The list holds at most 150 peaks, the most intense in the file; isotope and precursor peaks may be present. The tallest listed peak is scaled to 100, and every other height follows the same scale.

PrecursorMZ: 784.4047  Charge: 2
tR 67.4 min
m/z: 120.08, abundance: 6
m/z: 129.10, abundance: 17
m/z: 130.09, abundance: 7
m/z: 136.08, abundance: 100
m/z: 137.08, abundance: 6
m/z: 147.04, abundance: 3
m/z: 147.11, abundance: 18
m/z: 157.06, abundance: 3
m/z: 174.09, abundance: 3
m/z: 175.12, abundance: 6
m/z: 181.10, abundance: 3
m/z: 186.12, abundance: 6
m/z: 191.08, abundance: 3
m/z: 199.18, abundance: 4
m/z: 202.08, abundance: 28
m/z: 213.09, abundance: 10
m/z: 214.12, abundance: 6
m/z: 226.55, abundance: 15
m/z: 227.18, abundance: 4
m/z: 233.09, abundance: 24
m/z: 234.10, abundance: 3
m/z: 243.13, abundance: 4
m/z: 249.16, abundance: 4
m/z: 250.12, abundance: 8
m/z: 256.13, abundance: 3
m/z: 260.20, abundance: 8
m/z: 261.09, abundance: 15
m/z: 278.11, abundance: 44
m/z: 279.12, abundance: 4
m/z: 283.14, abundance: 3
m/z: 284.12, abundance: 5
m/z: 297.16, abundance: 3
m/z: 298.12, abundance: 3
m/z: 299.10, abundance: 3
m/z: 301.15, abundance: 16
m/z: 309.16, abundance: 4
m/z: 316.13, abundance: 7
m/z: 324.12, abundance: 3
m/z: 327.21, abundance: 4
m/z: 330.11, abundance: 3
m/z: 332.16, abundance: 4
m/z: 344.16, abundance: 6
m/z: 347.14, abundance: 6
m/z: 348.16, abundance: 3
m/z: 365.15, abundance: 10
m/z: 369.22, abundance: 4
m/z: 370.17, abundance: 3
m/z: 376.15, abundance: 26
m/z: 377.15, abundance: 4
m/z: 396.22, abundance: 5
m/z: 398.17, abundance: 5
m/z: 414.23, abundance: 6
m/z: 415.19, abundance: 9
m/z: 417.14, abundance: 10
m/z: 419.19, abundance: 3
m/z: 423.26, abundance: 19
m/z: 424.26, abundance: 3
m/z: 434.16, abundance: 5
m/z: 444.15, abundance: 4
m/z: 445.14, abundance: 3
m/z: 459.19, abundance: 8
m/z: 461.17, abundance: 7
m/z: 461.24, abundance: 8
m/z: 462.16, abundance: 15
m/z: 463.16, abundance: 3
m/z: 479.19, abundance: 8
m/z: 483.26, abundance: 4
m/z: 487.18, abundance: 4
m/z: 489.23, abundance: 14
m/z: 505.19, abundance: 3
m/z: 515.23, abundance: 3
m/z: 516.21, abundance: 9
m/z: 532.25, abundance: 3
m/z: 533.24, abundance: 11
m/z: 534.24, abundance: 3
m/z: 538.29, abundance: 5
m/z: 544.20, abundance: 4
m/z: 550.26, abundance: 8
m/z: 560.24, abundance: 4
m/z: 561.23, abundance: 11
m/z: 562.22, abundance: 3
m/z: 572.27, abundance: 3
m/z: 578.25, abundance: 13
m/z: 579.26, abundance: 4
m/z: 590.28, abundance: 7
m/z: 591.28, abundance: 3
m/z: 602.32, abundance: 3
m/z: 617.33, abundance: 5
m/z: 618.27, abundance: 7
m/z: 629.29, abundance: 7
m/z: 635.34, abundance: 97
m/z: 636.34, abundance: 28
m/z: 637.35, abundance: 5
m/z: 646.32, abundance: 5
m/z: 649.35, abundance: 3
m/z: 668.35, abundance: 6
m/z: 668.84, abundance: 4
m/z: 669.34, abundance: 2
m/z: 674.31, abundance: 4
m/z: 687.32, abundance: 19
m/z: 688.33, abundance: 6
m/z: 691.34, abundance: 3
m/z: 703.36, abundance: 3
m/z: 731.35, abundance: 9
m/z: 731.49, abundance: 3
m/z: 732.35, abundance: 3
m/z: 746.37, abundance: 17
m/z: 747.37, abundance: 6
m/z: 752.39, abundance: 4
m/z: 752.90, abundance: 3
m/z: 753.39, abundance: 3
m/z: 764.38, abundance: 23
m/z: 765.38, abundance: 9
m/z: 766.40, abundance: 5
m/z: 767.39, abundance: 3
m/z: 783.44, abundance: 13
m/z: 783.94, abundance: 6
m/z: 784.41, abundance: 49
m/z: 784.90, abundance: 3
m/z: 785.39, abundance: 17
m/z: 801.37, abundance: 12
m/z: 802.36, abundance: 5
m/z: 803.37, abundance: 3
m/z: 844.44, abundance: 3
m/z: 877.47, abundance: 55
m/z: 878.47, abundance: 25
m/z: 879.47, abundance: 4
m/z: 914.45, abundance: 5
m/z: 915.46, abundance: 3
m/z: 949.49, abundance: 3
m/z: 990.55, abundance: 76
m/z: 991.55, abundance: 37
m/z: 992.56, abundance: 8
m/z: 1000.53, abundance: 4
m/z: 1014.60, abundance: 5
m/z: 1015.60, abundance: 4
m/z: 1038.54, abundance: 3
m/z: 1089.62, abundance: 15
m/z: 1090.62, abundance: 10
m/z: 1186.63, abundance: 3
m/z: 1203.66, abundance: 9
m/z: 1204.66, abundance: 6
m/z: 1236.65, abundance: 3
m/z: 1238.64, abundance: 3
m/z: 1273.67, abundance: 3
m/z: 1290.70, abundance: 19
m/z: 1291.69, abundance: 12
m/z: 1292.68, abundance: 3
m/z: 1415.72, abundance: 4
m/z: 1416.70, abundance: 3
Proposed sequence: YNSNVILEPDYIK - confident
Mods: none | Formula: C72H110N16O23 | Calculated mass: 1566.7930 Da | Precursor error: +1.2 ppm | Cleavages seen: 11 of 12 | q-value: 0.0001 | Protein: tetrahydrofolate synthase (Ferpe_0757, H9UBI2) | Protein positions: 381-393 | Order taken from the database: Y1-N2
Annotation: y1 147.11, y2 260.20, y3 423.26, y4 538.29, y5 635.34, y6 764.38, y7 877.47, y8 990.55, y9 1089.62, y10 1203.66, y11 1290.70, b2 278.11, b3 365.15, b4 479.19, b5 578.25, b6 691.34, y1-H2O 129.10, y1-NH3 130.09, y5-H2O 617.33, y6-H2O 746.37, y10-NH3 1186.63, y11-NH3 1273.67, b2-NH3 261.09, b3-H2O 347.14, b4-H2O 461.17, b4-NH3 462.16, b5-H2O 560.24, b5-NH3 561.23, b6-NH3 674.31, a2 250.12, a5 550.26, precursor++ 784.41, int. NS-CO 174.09, int. NV-CO 186.12, int. IL-CO 199.18, int. NS 202.08, int. PD 213.09, int. NV 214.12, int. IL 227.18, int. LE 243.13, int. SNV-H2O 283.14, int. NSN-H2O 298.12, int. SNV 301.15, int. NSN 316.13, int. PDY 376.15, int. SNVI 414.23, int. NSNV 415.19, int. PDYI 489.23, int. EPDY 505.19, immonium Y 136.08, immonium Y iso1 137.08, b2 iso1 279.12, int. PDY iso1 377.15, y3 iso1 424.26, b4-NH3 iso1 463.16, b5 iso1 579.26, y5 iso1 636.34, y5 iso2 637.35, y6-H2O iso1 747.37, y6 iso1 765.38, y7 iso1 878.47, y7 iso2 879.47, y8 iso1 991.55, y8 iso2 992.56, y9 iso1 1090.62, y10 iso1 1204.66, y11 iso1 1291.69
Probable second peptide in the scan: KKLFTIPGEPPNLLNPPTGC(cam)R, charge 3, m/z 783.76; its peaks: y1 175.12, y5 590.28, y6 687.32, y7 801.37, y8 914.45, b9 1014.60, y11 1238.64

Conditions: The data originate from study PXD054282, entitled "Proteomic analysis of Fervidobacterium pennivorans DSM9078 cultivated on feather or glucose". Sample origin: Fervidobacterium pennivorans DSM 9078. Protease for the digest: trypsin. Instrument | Orbitrap Exploris 480.